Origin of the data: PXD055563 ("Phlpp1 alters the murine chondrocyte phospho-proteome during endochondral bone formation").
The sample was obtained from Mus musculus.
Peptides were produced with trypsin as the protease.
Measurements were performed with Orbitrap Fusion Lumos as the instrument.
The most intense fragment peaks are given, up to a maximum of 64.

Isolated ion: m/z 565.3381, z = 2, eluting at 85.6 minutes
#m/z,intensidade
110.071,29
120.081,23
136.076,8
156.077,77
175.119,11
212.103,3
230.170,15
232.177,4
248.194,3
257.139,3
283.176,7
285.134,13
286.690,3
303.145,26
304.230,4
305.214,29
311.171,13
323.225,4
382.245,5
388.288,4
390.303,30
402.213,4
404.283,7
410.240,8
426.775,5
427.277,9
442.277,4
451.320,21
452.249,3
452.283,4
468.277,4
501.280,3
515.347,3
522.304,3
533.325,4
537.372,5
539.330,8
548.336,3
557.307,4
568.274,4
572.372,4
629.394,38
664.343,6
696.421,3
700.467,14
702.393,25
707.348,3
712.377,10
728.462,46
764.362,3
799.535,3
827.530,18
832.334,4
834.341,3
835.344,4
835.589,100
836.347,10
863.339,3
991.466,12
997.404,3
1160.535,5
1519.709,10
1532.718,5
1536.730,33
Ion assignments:
110.071 → imm(H)
120.081 → imm(F)
156.077 → y1
212.103 → internal-PGG
285.134 → y2-H2O
303.145 → y2
305.214 → intact tag
311.171 → internal-PGGV
390.303 → a1
402.213 → y3
410.240 → internal-PGGVV
501.280 → y4
515.347 → b2
557.307 → internal-PGGVVF
572.372 → b3
629.394 → b4
700.467 → a5
712.377 → y7
728.462 → b5
799.535 → a6
827.530 → b6
Top candidate: (tmtpro)-LPGGVVFH - 99%
Molecular formula: C48[13C]7H85N11[15N]2O12
Calculated monoisotopic mass: 1128.6616 Da
Matched intensity: 51%
Cleavages seen: 7 of 7
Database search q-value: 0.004
Stretches of unproven order: none